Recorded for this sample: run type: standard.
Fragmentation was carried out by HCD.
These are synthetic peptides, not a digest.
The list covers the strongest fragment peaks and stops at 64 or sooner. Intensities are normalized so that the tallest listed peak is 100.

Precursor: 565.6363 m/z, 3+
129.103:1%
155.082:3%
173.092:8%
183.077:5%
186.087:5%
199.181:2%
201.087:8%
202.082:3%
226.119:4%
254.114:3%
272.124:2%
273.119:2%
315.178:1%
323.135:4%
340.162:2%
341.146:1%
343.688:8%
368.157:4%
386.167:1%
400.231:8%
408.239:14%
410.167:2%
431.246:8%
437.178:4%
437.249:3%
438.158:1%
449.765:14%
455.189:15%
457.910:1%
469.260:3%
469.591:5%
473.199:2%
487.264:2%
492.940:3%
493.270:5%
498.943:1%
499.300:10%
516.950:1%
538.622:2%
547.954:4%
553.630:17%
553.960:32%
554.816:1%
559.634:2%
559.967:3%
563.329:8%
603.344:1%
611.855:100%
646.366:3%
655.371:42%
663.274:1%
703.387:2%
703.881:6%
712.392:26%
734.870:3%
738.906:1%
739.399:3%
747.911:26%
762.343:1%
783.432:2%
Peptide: EAANSPQVVLGPSRGGR
Probability: 99%
Elemental formula: C70H119N25O24; Calculated monoisotopic mass: 1693.8860 Da; Precursor mass error: +0.6 ppm; Matched intensity: 72%; Bonds covered: 11 of 16; Order taken from the database: P12-R17
Assigned peaks:
- 611.855: y12++
- 655.371: y13++
- 712.392: y14++
- 747.911: y15++
- 455.189: b5-H2O
- 449.765: y9++
- 499.300: y10++
- 343.688: y7++
- 400.231: y8++
- 173.092: a2
- 563.329: y11++
- 201.087: b2
- 186.087: internal AN
- 183.077: b2-H2O
- 226.119: internal PQ
- 368.157: b4-H2O
- 739.399: y15-NH3++
- 155.082: internal GP
- 559.967: precursor-H2O+++ isotope
- 254.114: b3-H2O
- 646.366: y13-H2O++
- 202.082: internal NS
- 559.634: precursor-H2O+++
- 272.124: b3
- 473.199: b5
- 273.119: internal ANS
- 783.432: y16++
- 703.387: y14-H2O++
- 554.816: y11-NH3++
- 315.178: y6++
- 603.344: y12-NH3++
- 738.906: y15-H2O++
- 386.167: b4
- 498.943: y15+++